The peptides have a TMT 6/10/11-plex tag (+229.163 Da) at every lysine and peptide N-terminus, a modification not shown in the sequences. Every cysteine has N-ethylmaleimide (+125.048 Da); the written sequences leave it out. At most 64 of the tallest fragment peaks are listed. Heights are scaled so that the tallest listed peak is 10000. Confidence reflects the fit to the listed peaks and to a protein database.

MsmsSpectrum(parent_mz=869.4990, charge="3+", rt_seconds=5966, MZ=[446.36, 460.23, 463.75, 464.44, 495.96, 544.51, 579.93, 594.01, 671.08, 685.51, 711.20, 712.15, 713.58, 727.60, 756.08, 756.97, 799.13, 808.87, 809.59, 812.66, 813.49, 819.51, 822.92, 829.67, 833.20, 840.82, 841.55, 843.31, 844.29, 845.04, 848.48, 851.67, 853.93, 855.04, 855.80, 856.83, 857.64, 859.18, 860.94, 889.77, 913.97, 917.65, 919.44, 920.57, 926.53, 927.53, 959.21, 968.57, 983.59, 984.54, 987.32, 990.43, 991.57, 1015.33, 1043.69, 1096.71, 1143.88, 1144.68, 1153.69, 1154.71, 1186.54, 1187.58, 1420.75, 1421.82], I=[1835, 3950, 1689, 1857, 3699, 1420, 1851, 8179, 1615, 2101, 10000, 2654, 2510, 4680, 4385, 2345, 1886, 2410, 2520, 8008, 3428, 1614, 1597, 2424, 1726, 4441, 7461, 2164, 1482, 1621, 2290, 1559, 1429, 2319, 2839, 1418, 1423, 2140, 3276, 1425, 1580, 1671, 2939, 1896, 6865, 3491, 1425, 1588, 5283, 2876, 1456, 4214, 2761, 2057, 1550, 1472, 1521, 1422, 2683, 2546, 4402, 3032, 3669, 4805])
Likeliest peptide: AVGCPHAPVPGLGLGPPLGWK (confidence 99%)
Mods: only the fixed ones
Matched intensity: 55%
Taxon: Mus musculus
Order not shown by the fragments: A1-H6, P10-G11, P17-K21
Annotation:
| m/z | ion |
|---|---|
| 926.53 | y6 |
| 463.75 | y6(2+) |
| 983.59 | y7 |
| 1096.71 | y8 |
| 1153.69 | y9 |
| 1420.75 | y12 |
| 711.20 | y12(2+) |
| 808.87 | y14(2+) |
| 919.44 | b6 |
| 460.23 | b6(2+) |
| 990.43 | b7 |
| 495.96 | b7(2+) |
| 544.51 | b8(2+) |
| 1186.54 | b9 |
| 594.01 | b9(2+) |
| 671.08 | b11(2+) |
| 727.60 | b12(2+) |
| 756.08 | b13(2+) |
| 812.66 | b14(2+) |
| 840.82 | b15(2+) |
| 889.77 | b16(2+) |
| 920.57 | b6 M+1 |
| 927.53 | y6 M+1 |
| 984.54 | y7 M+1 |
| 991.57 | b7 M+1 |
| 1187.58 | b9 M+1 |

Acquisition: The sample under study is from Mus musculus. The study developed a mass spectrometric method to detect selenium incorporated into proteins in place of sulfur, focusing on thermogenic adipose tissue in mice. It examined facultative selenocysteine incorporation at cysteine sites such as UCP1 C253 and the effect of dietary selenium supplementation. Cleaved with trypsin. Fragment spectra were generated by CID and measured on LTQ Orbitrap Velos. Fragment masses are of low resolution, good to about 0.5 m/z.